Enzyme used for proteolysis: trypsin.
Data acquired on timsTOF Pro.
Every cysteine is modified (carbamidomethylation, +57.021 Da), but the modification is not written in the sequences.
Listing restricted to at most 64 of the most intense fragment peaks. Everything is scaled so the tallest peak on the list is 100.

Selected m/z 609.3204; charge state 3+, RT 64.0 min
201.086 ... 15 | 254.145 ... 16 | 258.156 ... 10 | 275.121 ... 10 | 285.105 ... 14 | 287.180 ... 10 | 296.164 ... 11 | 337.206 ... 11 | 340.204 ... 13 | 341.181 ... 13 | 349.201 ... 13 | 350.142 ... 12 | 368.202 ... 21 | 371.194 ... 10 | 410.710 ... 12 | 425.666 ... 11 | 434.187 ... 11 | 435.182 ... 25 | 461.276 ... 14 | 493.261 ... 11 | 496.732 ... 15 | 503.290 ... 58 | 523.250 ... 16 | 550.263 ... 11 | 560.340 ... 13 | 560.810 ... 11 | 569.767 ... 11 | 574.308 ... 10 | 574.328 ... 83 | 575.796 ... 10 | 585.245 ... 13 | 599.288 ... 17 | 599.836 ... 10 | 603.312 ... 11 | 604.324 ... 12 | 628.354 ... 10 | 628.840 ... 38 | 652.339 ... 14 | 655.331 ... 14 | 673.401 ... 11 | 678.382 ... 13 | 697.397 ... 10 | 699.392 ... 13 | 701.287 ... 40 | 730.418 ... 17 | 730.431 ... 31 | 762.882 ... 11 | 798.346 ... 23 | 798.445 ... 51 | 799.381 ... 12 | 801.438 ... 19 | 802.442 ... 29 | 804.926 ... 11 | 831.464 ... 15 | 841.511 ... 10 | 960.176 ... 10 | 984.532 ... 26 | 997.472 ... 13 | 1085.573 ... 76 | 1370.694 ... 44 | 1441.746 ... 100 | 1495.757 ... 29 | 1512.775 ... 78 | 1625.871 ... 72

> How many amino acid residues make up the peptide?
17 residues long.

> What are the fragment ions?
y4 461.276
y5 +V 560.340
y6 +H 697.397
y6 2+ 349.201
y7 +T 798.445
y8 +W 984.532
y9 +T 1085.573
y10 2+ +L 599.836
y11 2+ +G 628.354
y12 +D 1370.694
y13 +A 1441.746
y14 +A 1512.775
y15 +I 1625.871
b2 +EA 201.086
y6-H2O 2+ 340.204
y14-NH3 1495.757
y15-NH3 2+ 804.926
b3-H2O 296.164
precursor-H2O 3+ 603.312
internal-IAAD 371.194

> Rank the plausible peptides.
  EAIAADGLTWTHVSNLK (99%)
Likely also present: HNFGENVSLTGVAGGTIR, charge 3, m/z 610.31; its peaks: y5 503.290, y6 574.328, b5 585.245, y7 673.401, y8 730.418, y9 831.464